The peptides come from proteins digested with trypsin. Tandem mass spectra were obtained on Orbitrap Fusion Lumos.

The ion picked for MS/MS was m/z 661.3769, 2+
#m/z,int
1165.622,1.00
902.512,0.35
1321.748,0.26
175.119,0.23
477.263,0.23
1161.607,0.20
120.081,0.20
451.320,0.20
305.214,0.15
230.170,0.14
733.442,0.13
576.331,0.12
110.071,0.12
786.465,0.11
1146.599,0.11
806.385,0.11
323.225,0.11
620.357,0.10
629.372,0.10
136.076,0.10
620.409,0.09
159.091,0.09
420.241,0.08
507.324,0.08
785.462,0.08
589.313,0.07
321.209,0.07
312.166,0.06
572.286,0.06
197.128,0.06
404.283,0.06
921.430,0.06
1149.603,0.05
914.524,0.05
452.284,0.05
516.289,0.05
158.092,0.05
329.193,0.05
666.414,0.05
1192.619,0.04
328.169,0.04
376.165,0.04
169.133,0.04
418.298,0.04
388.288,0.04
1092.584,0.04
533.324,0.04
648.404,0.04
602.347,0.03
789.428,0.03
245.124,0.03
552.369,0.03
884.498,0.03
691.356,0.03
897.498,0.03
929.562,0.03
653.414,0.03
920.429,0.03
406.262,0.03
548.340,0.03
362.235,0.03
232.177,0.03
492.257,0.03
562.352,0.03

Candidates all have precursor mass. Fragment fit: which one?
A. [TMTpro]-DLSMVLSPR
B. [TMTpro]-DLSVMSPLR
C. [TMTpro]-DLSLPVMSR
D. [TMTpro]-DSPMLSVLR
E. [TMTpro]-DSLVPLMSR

Answer: C
Matches (b and y ions) = 6 for A, 6 for B, 10 for C, 3 for D and 5 for E.

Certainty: 99%
Explained peaks: 158.09 -> y1-NH3; 175.12 -> y1; 245.12 -> y2-NH3; 305.21 -> intact tag; 328.17 -> int(PVM); 376.17 -> y3-NH3; 420.24 -> b1; 492.26 -> y4; 533.32 -> b2; 572.29 -> y5-NH3; 589.31 -> y5; 602.35 -> b3-H2O; 620.36 -> b3; 733.44 -> b4; 789.43 -> y7; 884.50 -> y8-H2O; 902.51 -> y8; 929.56 -> b6; 1321.75 -> parent